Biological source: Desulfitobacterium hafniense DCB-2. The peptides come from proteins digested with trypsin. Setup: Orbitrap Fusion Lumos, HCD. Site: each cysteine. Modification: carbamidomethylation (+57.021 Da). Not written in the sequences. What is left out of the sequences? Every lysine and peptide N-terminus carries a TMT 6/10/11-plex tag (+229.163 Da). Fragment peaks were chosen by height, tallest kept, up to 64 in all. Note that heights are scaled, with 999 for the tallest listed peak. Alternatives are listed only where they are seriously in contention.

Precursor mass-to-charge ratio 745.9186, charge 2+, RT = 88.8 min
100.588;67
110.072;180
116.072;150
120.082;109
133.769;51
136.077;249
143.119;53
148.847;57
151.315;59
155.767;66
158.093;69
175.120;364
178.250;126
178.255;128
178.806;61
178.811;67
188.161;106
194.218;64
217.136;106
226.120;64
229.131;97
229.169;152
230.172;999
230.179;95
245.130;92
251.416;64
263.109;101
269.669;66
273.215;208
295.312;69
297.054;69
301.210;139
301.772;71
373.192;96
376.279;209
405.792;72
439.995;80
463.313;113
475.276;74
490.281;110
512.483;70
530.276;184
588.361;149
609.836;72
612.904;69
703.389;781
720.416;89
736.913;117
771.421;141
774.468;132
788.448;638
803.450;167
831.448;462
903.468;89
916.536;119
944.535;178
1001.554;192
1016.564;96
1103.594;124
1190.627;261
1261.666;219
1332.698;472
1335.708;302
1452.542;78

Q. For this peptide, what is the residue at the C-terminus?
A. It is arginine (R).

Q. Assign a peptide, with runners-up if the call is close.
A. {"ASSLDQIGPFAR": 0.99}

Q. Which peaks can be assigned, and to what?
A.
120.08 immonium F
158.09 y1-17
175.12 y1
217.14 internal PF-28
229.13 y2-17
230.17 whole tag
245.13 internal PF
273.22 a1
301.21 b1
373.19 internal GPFA
475.28 b3
490.28 y4
530.28 y5-17
588.36 b4
703.39 b5
736.91 prec-18(2+)
771.42 y7-17
788.45 y7
803.45 a6
831.45 b6
903.47 y8
916.54 a7
944.54 b7
1001.55 b8
1016.56 y9
1103.59 y10
1190.63 y11

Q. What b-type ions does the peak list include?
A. b1, b3, b4, b5, b6, b7 and b8.

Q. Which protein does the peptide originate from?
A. Glutamyl-tRNA(Gln) amidotransferase subunit A (gatA, B8FXM3), residues 207 to 218.

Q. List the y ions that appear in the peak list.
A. y1, y4, y7, y8, y9, y10 and y11.